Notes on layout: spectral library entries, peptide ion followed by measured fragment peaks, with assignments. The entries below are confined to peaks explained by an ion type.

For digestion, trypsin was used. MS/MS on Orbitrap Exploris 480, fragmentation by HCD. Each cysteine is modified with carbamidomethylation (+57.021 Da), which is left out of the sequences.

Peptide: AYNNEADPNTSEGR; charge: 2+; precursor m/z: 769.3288
136.0754 (19) = Y immonium; 175.1190 (4) = y1; 207.1123 (23) = a2;
229.0928 (10) = internal NN; 232.1391 (8) = y2; 235.1070 (10) = b2;
244.0930 (4) = internal NE; 278.1142 (6) = internal YN; 349.1506 (4) = b3;
358.1334 (6) = internal NNE; 448.2135 (6) = y4; 549.2613 (5) = y5;
575.2115 (3) = b5-NH3; 592.2339 (5) = b5; 663.2958 (3) = y6;
742.3474 (3) = y7-H2O; 743.3263 (5) = y7-NH3; 760.3563 (100) = y7;
875.3809 (21) = y8; 946.4208 (24) = y9; 1057.4480 (3) = y10-H2O;
1075.4562 (9) = y10; 1189.5082 (10) = y11; 1286.5201 (4) = y12-NH3;
1303.5372 (5) = y12
Probability correct: 0.99

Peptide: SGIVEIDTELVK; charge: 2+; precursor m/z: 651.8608
129.1013 (89) = y1-H2O; 130.0852 (45) = y1-NH3; 147.1118 (100) = y1;
246.1795 (55) = y2; 258.1430 (96) = b3; 704.3797 (34) = y6;
817.4600 (60) = y7; 946.5028 (74) = y8; 1045.5765 (71) = y9
Probability correct: 0.99

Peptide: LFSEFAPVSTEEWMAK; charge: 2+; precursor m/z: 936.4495
120.0797 (80) = F immonium; 129.1011 (28) = y1-H2O; 147.1114 (15) = y1;
159.0908 (14) = W immonium; 169.1323 (11) = internal PV-CO; 197.1261 (11) = internal PV;
200.1379 (10) = y2-H2O; 201.1221 (13) = y2-NH3; 217.0791 (22) = internal SE;
218.1492 (12) = y2; 233.1632 (47) = a2; 235.1057 (11) = internal FS;
261.1567 (29) = b2; 330.1818 (11) = b3-H2O; 346.1377 (19) = internal FSE-H2O;
348.1942 (13) = b3; 364.1473 (37) = internal FSE; 435.1823 (13) = internal SEFA;
459.2144 (11) = b4-H2O; 535.2659 (17) = y4; 643.2897 (14) = internal PVSTEE;
664.3032 (10) = y5; 894.4015 (10) = y7; 981.4278 (22) = y8;
1177.5463 (100) = y10; 1248.5850 (34) = y11; 1395.6514 (17) = y12;
1611.7073 (11) = y14
Probability correct: 0.99